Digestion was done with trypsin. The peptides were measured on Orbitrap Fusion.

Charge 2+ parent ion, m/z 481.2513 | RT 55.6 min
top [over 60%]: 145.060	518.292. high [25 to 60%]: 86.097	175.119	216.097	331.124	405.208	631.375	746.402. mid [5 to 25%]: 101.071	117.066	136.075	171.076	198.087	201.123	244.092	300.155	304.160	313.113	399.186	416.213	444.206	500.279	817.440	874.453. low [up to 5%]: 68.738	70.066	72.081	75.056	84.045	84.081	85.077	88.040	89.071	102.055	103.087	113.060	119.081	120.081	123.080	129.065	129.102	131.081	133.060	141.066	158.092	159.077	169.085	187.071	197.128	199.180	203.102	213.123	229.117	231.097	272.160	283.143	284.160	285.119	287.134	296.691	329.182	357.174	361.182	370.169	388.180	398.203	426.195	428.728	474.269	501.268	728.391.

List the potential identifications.
1. SGADILTER, 99%

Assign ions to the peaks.
84.045  imm(E-H2O)
86.097  imm(L/I)
88.040  imm(D)
101.071  internal-GA-CO
102.055  imm(E)
117.066  a2+
129.065  internal-GA
145.060  b2+
158.092  y1-NH3+
159.077  internal-AD-CO
175.119  y1+
187.071  internal-AD
198.087  b3-H2O+
201.123  internal-DI-CO
203.102  internal-TE-CO
216.097  b3+
229.117  internal-DI
231.097  internal-TE
244.092  internal-GAD
287.134  y2-NH3+
300.155  internal-ADI
304.160  y2+
313.113  b4-H2O+
331.124  b4+
357.174  internal-GADI
388.180  y3-NH3+
405.208  y3+
416.213  a5+
426.195  b5-H2O+
428.728  y8-H2O++
444.206  b5+
500.279  y4-H2O+
501.268  y4-NH3+
518.292  y4+
631.375  y5+
728.391  y6-H2O+
746.402  y6+
817.440  y7+
874.453  y8+

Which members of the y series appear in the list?
y1, y2, y3, y4, y5, y6, y7 and y8.

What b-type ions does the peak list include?
b2, b3, b4 and b5.

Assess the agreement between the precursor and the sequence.
Error +0.4 ppm vs. calculated m/z 481.2511.